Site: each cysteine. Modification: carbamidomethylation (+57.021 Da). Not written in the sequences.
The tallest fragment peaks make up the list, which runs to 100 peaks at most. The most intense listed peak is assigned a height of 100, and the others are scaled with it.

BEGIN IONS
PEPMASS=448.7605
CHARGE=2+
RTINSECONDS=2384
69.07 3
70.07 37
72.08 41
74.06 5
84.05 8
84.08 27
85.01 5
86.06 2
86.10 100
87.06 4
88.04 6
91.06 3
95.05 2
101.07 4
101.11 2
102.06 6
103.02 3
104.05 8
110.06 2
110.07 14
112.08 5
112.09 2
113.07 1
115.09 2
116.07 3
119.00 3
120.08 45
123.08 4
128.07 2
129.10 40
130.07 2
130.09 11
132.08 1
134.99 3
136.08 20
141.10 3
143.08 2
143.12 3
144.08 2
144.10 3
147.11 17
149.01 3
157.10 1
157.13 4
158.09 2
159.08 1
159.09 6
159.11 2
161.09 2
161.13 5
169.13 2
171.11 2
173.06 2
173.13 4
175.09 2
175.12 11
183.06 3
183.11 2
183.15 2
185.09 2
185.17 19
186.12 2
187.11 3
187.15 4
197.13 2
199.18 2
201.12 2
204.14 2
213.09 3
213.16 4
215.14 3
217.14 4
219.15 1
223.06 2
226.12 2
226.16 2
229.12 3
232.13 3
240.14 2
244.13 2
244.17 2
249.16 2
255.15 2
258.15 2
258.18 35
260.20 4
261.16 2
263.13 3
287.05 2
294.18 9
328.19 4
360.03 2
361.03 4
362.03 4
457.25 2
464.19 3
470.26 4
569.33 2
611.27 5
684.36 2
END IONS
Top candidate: unidentified
Precursor neutral mass: 895.506 Da

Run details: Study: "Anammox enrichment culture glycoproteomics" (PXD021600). Species in the dataset: Candidatus Kuenenia stuttgartensis and Candidatus Brocadia sapporoensis. The sample: material: enrichment culture biomass. The protease used was trypsin. Peptides were fragmented with HCD and the spectra were recorded on Q Exactive.